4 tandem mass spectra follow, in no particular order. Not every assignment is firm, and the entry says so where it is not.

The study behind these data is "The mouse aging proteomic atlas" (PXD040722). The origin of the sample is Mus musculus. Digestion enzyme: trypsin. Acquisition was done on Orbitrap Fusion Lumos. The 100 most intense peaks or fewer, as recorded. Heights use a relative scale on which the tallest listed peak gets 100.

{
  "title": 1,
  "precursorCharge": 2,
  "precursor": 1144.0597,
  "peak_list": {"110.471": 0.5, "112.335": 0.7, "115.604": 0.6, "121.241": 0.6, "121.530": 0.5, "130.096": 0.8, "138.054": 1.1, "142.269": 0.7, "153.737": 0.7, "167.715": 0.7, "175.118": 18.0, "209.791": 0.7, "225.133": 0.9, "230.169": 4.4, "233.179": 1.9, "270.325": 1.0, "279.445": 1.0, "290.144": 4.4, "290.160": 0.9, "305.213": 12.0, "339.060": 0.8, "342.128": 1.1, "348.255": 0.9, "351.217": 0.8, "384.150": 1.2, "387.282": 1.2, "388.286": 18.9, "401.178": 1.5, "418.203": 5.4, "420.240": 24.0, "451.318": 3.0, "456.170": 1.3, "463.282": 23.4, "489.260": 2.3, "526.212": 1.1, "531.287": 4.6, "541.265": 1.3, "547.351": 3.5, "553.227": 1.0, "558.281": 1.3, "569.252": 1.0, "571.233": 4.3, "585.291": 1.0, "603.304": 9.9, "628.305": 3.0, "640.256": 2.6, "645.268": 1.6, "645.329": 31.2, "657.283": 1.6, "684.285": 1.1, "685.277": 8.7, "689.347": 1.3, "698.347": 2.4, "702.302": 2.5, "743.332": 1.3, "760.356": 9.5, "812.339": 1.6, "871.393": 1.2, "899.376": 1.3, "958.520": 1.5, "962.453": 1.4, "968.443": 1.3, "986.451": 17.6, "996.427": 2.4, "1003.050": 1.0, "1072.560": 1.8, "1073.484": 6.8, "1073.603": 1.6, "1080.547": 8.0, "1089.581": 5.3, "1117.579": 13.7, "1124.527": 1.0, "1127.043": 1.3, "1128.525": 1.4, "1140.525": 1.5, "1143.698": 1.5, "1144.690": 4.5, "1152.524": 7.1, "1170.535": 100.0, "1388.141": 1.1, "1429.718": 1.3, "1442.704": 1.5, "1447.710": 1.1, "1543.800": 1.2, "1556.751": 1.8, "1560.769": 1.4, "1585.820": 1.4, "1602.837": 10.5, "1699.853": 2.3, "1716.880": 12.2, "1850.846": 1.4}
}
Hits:
  [+304.2071]-DC[+47.9847]NK[+304.2071]PSPEDNIQDR (0.40)
Measured neutral mass: 2286.105 Da
Annotation: 175.118 y1, 290.144 y2, 305.213 intact tag, 342.128 int(PED), 401.178 y3-NH3, 418.203 y3, 420.240 b1, 456.170 int(PEDN), 526.212 int(PSPED), 531.287 y4, 547.351 int(NK[+304.2071]), 553.227 b2-H2O, 569.252 int(PEDNI), 571.233 b2, 628.305 y5-NH3, 640.256 int(PSPEDN), 645.329 y5, 657.283 a3, 685.277 b3, 698.347 int(C[+47.9847]NK[+304.2071]), 743.332 y6-NH3, 760.356 y6, 871.393 y7-H2O, 968.443 y8-H2O, 986.451 y8, 1073.484 y9, 1089.581 a4, 1117.579 b4, 1152.524 y10-H2O, 1170.535 y10, 1585.820 y11-NH3, 1602.837 y11, 1699.853 y12-NH3, 1716.880 y12, 1850.846 y13-NH3

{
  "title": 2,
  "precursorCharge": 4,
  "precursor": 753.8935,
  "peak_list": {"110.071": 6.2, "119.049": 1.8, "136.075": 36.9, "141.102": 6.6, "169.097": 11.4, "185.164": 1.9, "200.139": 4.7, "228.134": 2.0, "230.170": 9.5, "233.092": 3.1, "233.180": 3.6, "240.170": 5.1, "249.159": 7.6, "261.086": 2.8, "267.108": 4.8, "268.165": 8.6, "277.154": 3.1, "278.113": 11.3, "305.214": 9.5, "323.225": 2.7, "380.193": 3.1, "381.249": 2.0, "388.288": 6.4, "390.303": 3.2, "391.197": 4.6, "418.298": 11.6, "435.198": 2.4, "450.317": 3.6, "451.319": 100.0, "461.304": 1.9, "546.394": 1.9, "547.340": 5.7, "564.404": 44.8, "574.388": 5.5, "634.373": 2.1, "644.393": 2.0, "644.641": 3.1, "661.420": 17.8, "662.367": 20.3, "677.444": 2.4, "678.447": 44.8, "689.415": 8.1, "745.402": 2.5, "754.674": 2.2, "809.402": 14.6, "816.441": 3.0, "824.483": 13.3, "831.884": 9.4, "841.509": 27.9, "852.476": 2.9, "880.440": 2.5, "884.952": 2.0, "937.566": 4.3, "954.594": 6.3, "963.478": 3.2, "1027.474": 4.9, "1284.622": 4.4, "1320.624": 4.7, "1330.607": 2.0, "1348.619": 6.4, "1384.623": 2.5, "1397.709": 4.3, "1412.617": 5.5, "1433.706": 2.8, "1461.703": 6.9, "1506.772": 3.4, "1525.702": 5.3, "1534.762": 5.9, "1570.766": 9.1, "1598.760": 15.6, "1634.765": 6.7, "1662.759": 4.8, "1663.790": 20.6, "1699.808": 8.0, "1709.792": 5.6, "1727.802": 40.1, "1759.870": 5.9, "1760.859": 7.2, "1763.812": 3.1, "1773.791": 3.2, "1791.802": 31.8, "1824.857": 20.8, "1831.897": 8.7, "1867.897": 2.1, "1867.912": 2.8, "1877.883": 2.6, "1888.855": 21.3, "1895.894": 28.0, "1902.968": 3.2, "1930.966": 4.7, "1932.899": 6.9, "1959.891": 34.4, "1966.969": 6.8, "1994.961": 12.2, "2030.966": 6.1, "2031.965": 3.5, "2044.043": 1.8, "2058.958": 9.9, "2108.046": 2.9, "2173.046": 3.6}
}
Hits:
  [+304.2071]-IEDM[+15.9949]AMM[+31.9898]THLHEPAVLYNLK[+304.2071] (0.45)
  [+304.2071]-IEDM[+15.9949]AM[+31.9898]MTHLHEPAVLYNLK[+304.2071] (0.45)
Too few site-determining ions to place the modification firmly.
Measured neutral mass: 3011.545 Da
Annotation for the first candidate: 110.071 imm H, 136.075 imm Y, 141.102 int(PA-CO), 169.097 int(PA), 200.139 int(NL-CO), 228.134 int(NL), 249.159 int(LY-CO), 267.108 int(HE), 268.165 int(PAV), 277.154 int(LY), 278.113 int(YN), 305.214 intact tag, 380.193 int(LHE), 381.249 int(PAVL), 390.303 a1, 391.197 int(LYN), 418.298 b1, 435.198 int(HEPA), 451.319 y1, 546.394 y2-H2O, 547.340 b2, 564.404 y2, 634.373 a3, 661.420 y3-NH3, 662.367 b3, 678.447 y3, 745.402 b4-CH4SO, 809.402 b4, 816.441 b5-CH4SO, 824.483 y4-NH3, 831.884 b11++, 841.509 y4, 880.440 b5, 937.566 y5-NH3, 954.594 y5, 1348.619 b9-CH4SO, 1384.623 a9, 1412.617 b9, 1461.703 b10-CH4SO, 1506.772 parent++, 1525.702 b10, 1598.760 b11-CH4SO, 1634.765 a11, 1662.759 b11, 1727.802 b12-CH4SO, 1763.812 a12, 1773.791 b12-H2O, 1791.802 b12, 1824.857 b13-CH4SO, 1888.855 b13, 1895.894 b14-CH4SO, 1959.891 b14, 1994.961 b15-CH4SO, 2030.966 a15, 2031.965 a15 13C, 2058.958 b15, 2108.046 b16-CH4SO

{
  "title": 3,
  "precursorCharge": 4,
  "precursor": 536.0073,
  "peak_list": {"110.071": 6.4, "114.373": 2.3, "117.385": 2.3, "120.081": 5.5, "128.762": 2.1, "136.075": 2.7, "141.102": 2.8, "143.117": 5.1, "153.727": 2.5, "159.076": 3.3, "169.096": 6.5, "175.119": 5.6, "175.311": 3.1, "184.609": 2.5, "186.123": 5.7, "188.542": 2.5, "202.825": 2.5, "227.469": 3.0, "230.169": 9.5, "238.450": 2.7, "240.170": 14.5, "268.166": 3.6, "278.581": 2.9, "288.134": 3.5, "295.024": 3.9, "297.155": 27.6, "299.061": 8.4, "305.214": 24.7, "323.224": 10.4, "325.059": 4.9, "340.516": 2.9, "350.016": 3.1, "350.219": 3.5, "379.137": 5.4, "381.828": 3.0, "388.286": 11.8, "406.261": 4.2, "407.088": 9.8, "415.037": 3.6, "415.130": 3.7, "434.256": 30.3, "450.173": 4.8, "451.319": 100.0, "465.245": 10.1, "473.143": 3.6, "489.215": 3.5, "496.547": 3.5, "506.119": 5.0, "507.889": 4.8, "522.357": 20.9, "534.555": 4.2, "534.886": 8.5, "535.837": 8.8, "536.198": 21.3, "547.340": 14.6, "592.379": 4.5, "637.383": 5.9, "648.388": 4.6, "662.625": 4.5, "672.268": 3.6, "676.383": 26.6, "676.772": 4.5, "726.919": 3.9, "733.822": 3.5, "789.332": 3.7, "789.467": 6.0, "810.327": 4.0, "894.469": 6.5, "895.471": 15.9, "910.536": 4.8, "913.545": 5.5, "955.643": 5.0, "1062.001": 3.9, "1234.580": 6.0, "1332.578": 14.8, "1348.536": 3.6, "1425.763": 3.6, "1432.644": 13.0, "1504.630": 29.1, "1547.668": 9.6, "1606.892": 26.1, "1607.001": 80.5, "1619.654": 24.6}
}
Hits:
  [+304.2071]-ELELQC[+45.9877]LDGDDAK[+304.2071] with a calcium ion in place of two protons (+37.947 Da) (unlocalised) (0.40)
Measured neutral mass: 2140.000 Da
Annotation: 305.214 intact tag, 406.261 a1, 434.256 b1, 451.319 y1, 522.357 y2, 547.340 b2, 637.383 y3, 648.388 a3, 676.383 b3, 676.772 y9++, 789.332 y11-NH3++, 789.467 b4, 1332.578 b8, 1504.630 b10, 1619.654 b11

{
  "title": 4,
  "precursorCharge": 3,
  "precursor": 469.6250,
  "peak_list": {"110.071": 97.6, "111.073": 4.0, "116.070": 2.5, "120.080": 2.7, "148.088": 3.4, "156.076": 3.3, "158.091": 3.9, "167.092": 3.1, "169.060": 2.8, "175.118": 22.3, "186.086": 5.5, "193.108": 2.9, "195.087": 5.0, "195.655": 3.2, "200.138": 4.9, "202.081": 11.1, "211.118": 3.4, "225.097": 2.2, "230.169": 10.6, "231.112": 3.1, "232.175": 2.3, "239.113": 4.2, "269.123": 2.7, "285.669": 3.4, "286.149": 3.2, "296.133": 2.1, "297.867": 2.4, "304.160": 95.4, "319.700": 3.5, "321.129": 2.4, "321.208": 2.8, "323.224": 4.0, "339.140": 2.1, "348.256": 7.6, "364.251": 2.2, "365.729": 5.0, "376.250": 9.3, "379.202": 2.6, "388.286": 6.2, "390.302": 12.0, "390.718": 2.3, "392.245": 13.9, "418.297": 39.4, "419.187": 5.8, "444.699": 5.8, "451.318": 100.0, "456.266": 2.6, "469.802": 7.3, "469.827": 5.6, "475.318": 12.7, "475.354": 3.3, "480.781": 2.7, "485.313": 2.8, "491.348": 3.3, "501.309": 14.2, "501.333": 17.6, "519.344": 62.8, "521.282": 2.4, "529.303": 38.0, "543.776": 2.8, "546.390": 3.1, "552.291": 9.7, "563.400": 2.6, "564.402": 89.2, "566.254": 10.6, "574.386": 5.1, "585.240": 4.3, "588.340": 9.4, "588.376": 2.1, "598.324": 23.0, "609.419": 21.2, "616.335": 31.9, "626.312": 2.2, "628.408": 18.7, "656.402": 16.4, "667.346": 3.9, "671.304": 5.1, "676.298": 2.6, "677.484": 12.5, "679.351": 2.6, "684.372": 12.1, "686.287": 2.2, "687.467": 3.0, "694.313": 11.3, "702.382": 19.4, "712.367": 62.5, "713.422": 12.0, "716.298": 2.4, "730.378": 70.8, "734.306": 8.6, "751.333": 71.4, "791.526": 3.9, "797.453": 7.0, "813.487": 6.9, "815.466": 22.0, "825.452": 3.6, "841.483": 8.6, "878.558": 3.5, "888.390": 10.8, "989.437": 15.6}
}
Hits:
  [+304.2071]-AH[+15.9949]SNILK[+304.2071] (0.70)
Measured neutral mass: 1405.853 Da
Annotation: 110.071 imm H, 111.073 imm H 13C, 202.081 int(SN), 348.256 a1, 376.250 b1, 451.318 y1, 501.309 a2, 529.303 b2, 546.390 y2-H2O, 564.402 y2, 588.340 a3, 598.324 b3-H2O, 616.335 b3, 677.484 y3, 702.382 a4, 712.367 b4-H2O, 730.378 b4, 791.526 y4, 825.452 b5-H2O, 878.558 y5